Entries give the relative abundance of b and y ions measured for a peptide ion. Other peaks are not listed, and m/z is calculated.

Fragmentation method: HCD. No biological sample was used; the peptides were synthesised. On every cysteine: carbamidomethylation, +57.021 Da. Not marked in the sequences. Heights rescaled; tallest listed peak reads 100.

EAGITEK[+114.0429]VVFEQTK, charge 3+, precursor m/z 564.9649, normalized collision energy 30
147.113 [8] = y1
201.087 [6] = b2
248.160 [10] = y2
258.108 [8] = b3
326.669 [8] = y5^2+
371.193 [3] = b4
376.219 [12] = y3
505.262 [26] = y4
546.806 [12] = y8^2+
601.283 [2] = b6
611.327 [3] = y9^2+
652.330 [100] = y5
661.851 [17] = y10^2+
718.393 [2] = y11^2+
746.904 [4] = y12^2+
751.398 [80] = y6
782.422 [3] = y13^2+
843.421 [2] = b7
850.467 [31] = y7
942.489 [4] = b8
1092.605 [6] = y8

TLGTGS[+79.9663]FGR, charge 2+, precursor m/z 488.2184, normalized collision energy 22
175.119 [2] = y1
215.139 [47] = b2
232.140 [1] = y2
272.160 [7] = b3
373.208 [2] = b4
379.209 [3] = y3
381.153 [8] = y7^2+
430.230 [5] = b5
437.695 [7] = y8^2+
546.207 [2] = y4
603.229 [6] = y5
704.276 [7] = y6
761.298 [100] = y7
874.382 [2] = y8

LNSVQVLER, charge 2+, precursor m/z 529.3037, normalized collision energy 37
175.119 [39] = y1
228.134 [56] = b2
304.162 [12] = y2
315.166 [30] = b3
414.235 [8] = b4
417.246 [29] = y3
516.314 [44] = y4
644.373 [100] = y5
743.441 [34] = y6
830.473 [95] = y7
944.516 [34] = y8

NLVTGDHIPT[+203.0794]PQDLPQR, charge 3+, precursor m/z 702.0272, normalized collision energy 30
175.119 [7] = y1
228.134 [37] = b2
327.203 [27] = b3
400.230 [27] = y3
427.230 [11] = y7^2+
428.250 [7] = b4
513.314 [66] = y4
600.299 [8] = b6
628.341 [7] = y5
737.358 [72] = b7
756.400 [2] = y6
850.442 [100] = b8
853.453 [33] = y7
947.495 [2] = b9
1254.632 [5] = y9

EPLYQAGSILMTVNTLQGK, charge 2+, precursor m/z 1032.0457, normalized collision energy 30
147.113 [5] = y1
204.134 [37] = y2
227.103 [15] = b2
332.193 [46] = y3
340.187 [27] = b3
445.277 [39] = y4
503.250 [44] = b4
546.325 [46] = y5
631.309 [33] = b5
660.367 [89] = y6
702.346 [22] = b6
759.436 [37] = y7
846.399 [6] = b8
860.484 [80] = y8
959.483 [13] = b9
991.524 [69] = y9
1072.567 [5] = b10
1104.608 [100] = y10
1217.692 [32] = y11
1304.724 [24] = y12
1361.746 [95] = y13
1432.783 [77] = y14
1560.841 [21] = y15

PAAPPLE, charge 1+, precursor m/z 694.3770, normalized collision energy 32
169.097 [5] = b2
240.134 [5] = b3
261.145 [2] = y2
337.187 [7] = b4
358.197 [15] = y3
455.250 [100] = y4
526.287 [6] = y5
547.324 [3] = b6

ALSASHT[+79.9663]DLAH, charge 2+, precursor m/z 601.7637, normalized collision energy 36
156.077 [100] = y1
185.128 [25] = b2
227.114 [20] = y2
272.160 [11] = b3
340.198 [8] = y3
387.153 [8] = y6^2+
430.230 [1] = b5
430.669 [9] = y7^2+
455.225 [9] = y4
466.187 [7] = y8^2+
509.703 [7] = y9^2+
566.245 [4] = y10^2+
567.289 [3] = b6
636.239 [1] = y5
773.298 [2] = y6
860.330 [2] = y7
863.329 [11] = b8
976.414 [3] = b9
1018.399 [4] = y9
1047.451 [1] = b10

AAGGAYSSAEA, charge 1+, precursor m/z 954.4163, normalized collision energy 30
219.098 [9] = y2
257.124 [56] = b4
328.162 [100] = b5
377.167 [11] = y4
464.199 [10] = y5
491.225 [56] = b6
578.257 [21] = b7
627.262 [9] = y6
665.289 [20] = b8
736.326 [18] = b9
812.342 [6] = y9
865.369 [12] = b10